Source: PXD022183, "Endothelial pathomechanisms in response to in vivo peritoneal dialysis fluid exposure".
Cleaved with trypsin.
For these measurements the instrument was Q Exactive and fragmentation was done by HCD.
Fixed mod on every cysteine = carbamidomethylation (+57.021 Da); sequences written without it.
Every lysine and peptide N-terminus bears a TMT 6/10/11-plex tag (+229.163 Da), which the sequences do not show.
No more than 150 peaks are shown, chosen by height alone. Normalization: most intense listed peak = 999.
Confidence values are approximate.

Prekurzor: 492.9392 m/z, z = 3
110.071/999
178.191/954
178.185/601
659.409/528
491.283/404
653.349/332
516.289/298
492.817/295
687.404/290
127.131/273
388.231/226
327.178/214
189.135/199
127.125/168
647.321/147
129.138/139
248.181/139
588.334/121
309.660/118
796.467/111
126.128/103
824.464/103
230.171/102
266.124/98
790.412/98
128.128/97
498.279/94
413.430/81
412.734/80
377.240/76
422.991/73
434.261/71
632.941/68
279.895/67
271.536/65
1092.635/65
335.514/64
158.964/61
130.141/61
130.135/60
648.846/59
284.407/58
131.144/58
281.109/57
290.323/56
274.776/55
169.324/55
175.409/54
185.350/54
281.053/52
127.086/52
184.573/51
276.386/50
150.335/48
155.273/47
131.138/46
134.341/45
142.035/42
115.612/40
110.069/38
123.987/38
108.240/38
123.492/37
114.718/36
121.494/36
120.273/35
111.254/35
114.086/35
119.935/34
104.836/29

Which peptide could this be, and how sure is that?
FGGPVHHQAQR(me) (probable)

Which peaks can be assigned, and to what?
y1 = 189.135, y3 = 388.231, y4 = 516.289, y5 = 653.349, y5 2+ = 327.178, y6 = 790.412, b1 = 377.240, b2 = 434.261, b3 = 491.283, b4 = 588.334, b5 = 687.404, b6 = 824.464, b6 2+ = 412.734, y4-H2O = 498.279, a5 = 659.409, a6 = 796.467, int. HQ = 266.124, H immonium = 110.071, tag ion = 230.171, reporter ion = 126.128, reporter ion = 127.125, reporter ion = 127.131, reporter ion = 128.128, reporter ion = 129.138, reporter ion = 130.135, reporter ion = 130.141, reporter ion = 131.138, reporter ion = 131.144

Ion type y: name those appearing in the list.
y1, y3, y4, y5 and y6.

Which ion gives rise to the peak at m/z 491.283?
The peak at m/z 491.283 comes from b3, that is, the first 3 residues (FGG), charge 1+.

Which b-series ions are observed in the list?
b1, b2, b3, b4, b5 and b6.

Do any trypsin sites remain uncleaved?
Zero.